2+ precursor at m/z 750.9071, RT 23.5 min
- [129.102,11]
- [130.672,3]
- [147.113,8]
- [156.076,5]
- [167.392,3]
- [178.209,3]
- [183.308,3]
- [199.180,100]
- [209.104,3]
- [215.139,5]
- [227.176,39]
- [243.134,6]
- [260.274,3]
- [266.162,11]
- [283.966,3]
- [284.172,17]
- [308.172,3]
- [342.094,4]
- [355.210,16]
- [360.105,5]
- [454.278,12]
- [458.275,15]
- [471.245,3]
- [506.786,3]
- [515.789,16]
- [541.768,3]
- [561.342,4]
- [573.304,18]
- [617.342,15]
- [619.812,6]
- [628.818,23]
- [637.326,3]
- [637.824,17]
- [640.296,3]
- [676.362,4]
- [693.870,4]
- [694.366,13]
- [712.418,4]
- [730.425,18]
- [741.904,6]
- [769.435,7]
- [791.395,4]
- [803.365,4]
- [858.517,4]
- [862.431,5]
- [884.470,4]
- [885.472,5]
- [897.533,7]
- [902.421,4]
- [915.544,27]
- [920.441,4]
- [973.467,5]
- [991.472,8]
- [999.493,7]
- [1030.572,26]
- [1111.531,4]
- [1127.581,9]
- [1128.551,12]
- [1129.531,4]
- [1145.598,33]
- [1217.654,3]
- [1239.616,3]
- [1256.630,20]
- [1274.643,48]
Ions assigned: y1-H2O = 129.102 | y1 = 147.113 | a2 = 199.180 | internal AH = 209.104 | internal IE-CO = 215.139 | b2 = 227.176 | internal IE = 243.134 | y2-H2O = 266.162 | y2 = 284.172 | internal VAH = 308.172 | internal EN[Deamidated]D-H2O = 342.094 | y3 = 355.210 | internal EN[Deamidated]D = 360.105 | y4 = 454.278 | y8^2+ = 458.275 | b4 = 471.245 | y9-H2O^2+ = 506.786 | y9^2+ = 515.789 | y10^2+ = 573.304 | y5 = 617.342 | y11-H2O^2+ = 628.818 | y11^2+ = 637.824 | y12^2+ = 694.366 | y6 = 730.425 | p-H2O^2+ = 741.904 | y7 = 858.517 | b8 = 884.470 | y8 = 915.544 | y9 = 1030.572 | y10-H2O = 1127.581 | y10 = 1145.598 | b11 = 1217.654 | y11-H2O = 1256.630 | y11 = 1274.643
Rank 1: IIEN[Deamidated]DGKLYVAHK, probability 99%
PTMs: deamidation on N4
Elemental formula: C68H109N17O21
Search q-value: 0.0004
Organism: Flavobacterium johnsoniae
Observed mass: 1499.800 Da
Order not shown by the fragments: none

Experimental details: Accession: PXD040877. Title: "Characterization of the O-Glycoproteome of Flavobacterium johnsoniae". The sample is from Flavobacterium johnsoniae UW101. Sample conditions: strain: UW101; extract: SDS-PAGE gel bands, trypsin digest. The digestion used trypsin. Run on Orbitrap Fusion Lumos.